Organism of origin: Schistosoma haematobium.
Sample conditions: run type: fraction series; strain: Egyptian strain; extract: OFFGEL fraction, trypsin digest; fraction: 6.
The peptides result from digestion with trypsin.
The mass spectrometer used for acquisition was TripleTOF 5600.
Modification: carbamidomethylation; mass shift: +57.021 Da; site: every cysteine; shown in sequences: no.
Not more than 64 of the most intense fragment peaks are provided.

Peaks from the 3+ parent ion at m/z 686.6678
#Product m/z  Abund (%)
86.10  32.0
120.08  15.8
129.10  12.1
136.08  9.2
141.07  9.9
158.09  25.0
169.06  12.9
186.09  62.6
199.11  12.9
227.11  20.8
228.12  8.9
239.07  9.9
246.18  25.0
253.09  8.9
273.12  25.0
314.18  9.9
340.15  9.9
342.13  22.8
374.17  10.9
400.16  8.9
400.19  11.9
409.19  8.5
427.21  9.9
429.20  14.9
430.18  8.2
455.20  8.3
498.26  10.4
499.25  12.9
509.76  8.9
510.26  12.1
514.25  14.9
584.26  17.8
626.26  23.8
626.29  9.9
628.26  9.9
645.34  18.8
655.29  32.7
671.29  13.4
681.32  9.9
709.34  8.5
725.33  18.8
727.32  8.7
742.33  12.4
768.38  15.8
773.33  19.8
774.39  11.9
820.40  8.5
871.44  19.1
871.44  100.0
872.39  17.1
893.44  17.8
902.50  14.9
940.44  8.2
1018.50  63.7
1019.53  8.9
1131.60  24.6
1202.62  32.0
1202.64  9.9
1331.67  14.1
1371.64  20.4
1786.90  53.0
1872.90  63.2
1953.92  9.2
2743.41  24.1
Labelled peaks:
- y2+ +VK, 246.18
- y4+ +HD, 498.26
- y5+ +F, 645.34
- y6+ +E, 774.39
- y7+ +P, 871.44
- y8+ +F, 1018.50
- y8++, 509.76
- y9+ +I, 1131.60
- y10+ +A, 1202.62
- y11+ +E, 1331.67
- y15++, 893.44
- y16+ +S, 1872.90
- b2+ +NA, 186.09
- b3+ +S, 273.12
- b7+, 727.32
- y1-H2O+, 129.10
- y7-H2O++, 427.21
- b2-NH3+, 169.06
- b7-H2O+, 709.34
- a2+, 158.09
- int. PE-CO, 199.11
- int. PE, 227.11
- int. HD, 253.09
- int. PED, 342.13
- int. FPE, 374.17
- int. FHD, 400.16
- int. DLEA, 429.20
- int. PEDLE, 584.26
- int. PEFHD, 626.26
- int. PEDLEA, 655.29
- int. PEFHDV, 725.33
- imm(L/I), 86.10
- imm(F), 120.08
Likeliest peptide: NASPEDLEAIFPEFHDVK (0.99)
Modifications: none
Formula: C93H136N22O31
Calculated mass: 2056.9742 Da
Mass error: +3.6 ppm
Matched intensity: 59%
Cleavages seen: 11 of 17
Observed mass: 2056.982 Da